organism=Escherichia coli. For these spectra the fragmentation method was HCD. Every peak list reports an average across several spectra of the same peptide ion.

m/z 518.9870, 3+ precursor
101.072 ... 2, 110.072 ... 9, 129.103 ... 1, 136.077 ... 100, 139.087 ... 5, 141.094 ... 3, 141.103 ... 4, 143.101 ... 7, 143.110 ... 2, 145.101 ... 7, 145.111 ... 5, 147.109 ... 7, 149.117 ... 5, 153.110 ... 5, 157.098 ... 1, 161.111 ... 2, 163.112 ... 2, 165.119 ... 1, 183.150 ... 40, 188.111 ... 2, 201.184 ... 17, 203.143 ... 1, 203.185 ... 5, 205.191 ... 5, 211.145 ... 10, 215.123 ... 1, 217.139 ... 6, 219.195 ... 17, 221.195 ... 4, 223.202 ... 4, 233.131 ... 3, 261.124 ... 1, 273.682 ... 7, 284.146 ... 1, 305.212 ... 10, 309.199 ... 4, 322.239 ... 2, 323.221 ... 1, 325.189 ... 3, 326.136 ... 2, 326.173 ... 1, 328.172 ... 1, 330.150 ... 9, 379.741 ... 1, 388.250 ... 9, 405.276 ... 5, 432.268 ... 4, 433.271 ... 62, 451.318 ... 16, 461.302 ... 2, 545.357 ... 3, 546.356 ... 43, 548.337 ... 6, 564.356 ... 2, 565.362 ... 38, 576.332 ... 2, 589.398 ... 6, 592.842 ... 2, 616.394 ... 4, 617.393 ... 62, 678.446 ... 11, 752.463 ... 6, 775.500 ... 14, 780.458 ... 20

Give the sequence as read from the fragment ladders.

At charge 3+, a precursor m/z of 518.9870 gives a neutral mass of 1553.939 Da.

y series, C-terminal end first, starting from the mass of water plus a proton (19.018):
y1 451.318: +432.300 = K(+304.21)
y2 565.362: +114.044 = N
y3 678.446: +113.084 = L/I
y4 775.500: +97.054 = P
The last y ion falls 779.45 short of MH+, which corresponds to a gap of unknown composition

From a start of one proton (1.007), the b ions read from the N-terminal end:
b1 433.271: +432.264 = Q with the terminal +304.21
b2 546.356: +113.085 = L/I
b3 617.393: +71.037 = A
b4 780.458: +163.065 = Y

The assignment is [iTRAQ8plex]-QLAYPINK[iTRAQ8plex], and calculation gives its mass as 1553.939 Da. The ladders do not distinguish L from I.

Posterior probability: 99%
Ion assignments:
y1: 451.318
y2: 565.362
y3: 678.446
y4: 775.500
y4++: 388.250
b1: 433.271
b2: 546.356
b3: 617.393
b4: 780.458
y2-NH3: 548.337
y4-NH3++: 379.741
a1: 405.276
a3: 589.398
a4: 752.463
PI-CO internal: 183.150
PI internal: 211.145
YP-CO internal: 233.131
YP internal: 261.124
PIN internal: 325.189
immonium Q: 101.072
immonium Y: 136.077
cleaved tag: 305.212